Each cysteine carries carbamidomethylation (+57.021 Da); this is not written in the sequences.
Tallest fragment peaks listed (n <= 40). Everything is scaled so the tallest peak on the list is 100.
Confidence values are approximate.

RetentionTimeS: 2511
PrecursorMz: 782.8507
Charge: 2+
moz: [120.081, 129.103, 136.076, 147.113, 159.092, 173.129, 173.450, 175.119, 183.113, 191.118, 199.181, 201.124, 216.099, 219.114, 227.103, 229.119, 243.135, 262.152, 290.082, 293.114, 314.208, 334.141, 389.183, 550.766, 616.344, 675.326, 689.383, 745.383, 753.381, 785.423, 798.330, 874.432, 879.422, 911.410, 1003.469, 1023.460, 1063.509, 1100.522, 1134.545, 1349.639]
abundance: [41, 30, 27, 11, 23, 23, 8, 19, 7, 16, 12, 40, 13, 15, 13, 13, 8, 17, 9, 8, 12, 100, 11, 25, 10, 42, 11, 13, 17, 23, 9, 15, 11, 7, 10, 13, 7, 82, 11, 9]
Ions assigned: 175.119: y1; 616.344: y6; 745.383: y7; 874.432: y8; 1003.469: y9; 1100.522: y10; 550.766: y10^2; 219.114: b2; 334.141: b3; 191.118: a2; 201.124: int. EV-CO; 227.103: int. PE; 229.119: int. EV; 120.081: imm. F
First choice: FADMPEEEAAEVAR
Reliability: 99%
Modifications: none; Formula: C66H101N17O25S; Calculated mass: 1563.6875 Da; Matched intensity: 52%; Neutral mass: 1563.687 Da; Residues whose order the peaks leave open: F1-A2, A9-A13

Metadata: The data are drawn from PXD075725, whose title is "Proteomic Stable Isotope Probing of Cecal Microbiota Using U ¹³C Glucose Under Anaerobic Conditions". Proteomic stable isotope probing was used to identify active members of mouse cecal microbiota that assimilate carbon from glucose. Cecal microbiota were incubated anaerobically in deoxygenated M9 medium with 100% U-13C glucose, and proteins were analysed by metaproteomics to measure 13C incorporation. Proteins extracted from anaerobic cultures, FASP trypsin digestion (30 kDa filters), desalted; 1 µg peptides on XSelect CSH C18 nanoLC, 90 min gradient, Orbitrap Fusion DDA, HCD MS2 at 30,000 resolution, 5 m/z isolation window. Recorded for this sample: organism: mouse cecal microbiota; treatment: 100% U-13C glucose labelling; medium: deoxygenated M9 medium with 0.3 g/L sodium thioglycolate; setting: anaerobic incubation. Protease used: trypsin. Instrument used: Orbitrap Fusion Lumos. Fragmentation used: HCD.